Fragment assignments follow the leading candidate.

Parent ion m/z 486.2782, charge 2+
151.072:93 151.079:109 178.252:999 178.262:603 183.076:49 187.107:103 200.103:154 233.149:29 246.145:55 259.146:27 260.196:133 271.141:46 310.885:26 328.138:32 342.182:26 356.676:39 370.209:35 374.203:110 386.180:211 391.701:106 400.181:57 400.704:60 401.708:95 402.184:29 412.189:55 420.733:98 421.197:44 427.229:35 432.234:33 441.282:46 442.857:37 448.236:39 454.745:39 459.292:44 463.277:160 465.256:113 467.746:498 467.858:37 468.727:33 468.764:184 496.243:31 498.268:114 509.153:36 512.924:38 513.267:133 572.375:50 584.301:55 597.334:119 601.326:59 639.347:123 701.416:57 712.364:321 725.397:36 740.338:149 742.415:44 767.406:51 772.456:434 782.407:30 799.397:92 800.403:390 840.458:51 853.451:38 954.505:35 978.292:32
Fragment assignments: 260.20: y2 +KL; 459.29: y4 +AQ; 572.38: y5 +L; 701.42: y6 +E; 772.46: y7 +A; 200.10: b2 +AQ; 271.14: b3 +A; 400.18: b4 +E; 513.27: b5 +L; 584.30: b6 +A; 712.36: b7 +Q; 840.46: b8 +K; 420.73: b8++; 441.28: y4-H2O; 183.08: b2-NH3; 496.24: b5-NH3
Hits:
1. AQAELAQKL, probability 0.99
Bond coverage: 7 of 8; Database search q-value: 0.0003; Protein: NEDD4-binding protein 3 (N4BP3, O15049); Protein positions: 387-395; Protein's organism: Homo sapiens; Residues whose order the peaks leave open: A1-Q2

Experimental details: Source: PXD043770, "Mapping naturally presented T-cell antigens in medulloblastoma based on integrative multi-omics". Species of origin: Homo sapiens. Conditions of this sample: material: brain tumor tissue; clinical group: medulloblastoma; extract: HLA class I immunoprecipitation (W6/32). The workflow contained no protease digestion step. Fragmentation: CID; instrument: Orbitrap Fusion Lumos.